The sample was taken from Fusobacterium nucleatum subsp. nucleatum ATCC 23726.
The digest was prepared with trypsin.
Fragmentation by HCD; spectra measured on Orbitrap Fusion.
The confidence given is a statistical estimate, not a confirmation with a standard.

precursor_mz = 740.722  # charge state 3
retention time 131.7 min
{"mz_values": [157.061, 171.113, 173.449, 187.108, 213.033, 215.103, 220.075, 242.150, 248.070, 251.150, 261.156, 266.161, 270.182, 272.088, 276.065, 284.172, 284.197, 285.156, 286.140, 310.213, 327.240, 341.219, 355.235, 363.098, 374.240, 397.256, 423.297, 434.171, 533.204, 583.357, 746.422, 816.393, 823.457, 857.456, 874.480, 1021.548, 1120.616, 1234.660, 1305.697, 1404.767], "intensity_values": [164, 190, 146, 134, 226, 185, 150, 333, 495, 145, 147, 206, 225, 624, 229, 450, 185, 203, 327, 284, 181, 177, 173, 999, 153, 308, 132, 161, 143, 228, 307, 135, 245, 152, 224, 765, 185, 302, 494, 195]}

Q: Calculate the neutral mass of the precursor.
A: Mass (neutral) 2219.144 Da, computed as (m/z − 1.00728) × 3.

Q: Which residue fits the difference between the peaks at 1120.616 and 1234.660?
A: Between the peaks lies a gap of 114.044, matching asparagine (N), for which the residue mass is 114.043.

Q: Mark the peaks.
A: y2 at 284.172, y3 at 397.256, y5 at 583.357, y6 at 746.422, y7 at 874.480, y8 at 1021.548, y9 at 1120.616, y10 at 1234.660, y11 at 1305.697, y12 at 1404.767, b2 at 248.070, b3 at 363.098, b5 at 533.204, b8 at 816.393, y2-H2O at 266.161, y7-NH3 at 857.456, a2 at 220.075, VA internal at 171.113, SV internal at 187.108, DV internal at 215.103, ALG internal at 242.150, LH internal at 251.150, GLV internal at 270.182, C(+57.02)D internal at 276.065, VAL internal at 284.197, VAN internal at 285.156, DVA internal at 286.140, VALG internal at 341.219, ALGL internal at 355.235

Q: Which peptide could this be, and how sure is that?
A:
1) SC(+57.02)DVALGLVANVFQYSVLHK [confident, 99%]

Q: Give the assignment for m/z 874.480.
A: It is y7 at m/z 874.480: the last 7 residues (QYSVLHK), charge 1+.

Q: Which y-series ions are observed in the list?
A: y2, y3, y5, y6, y7, y8, y9, y10, y11 and y12.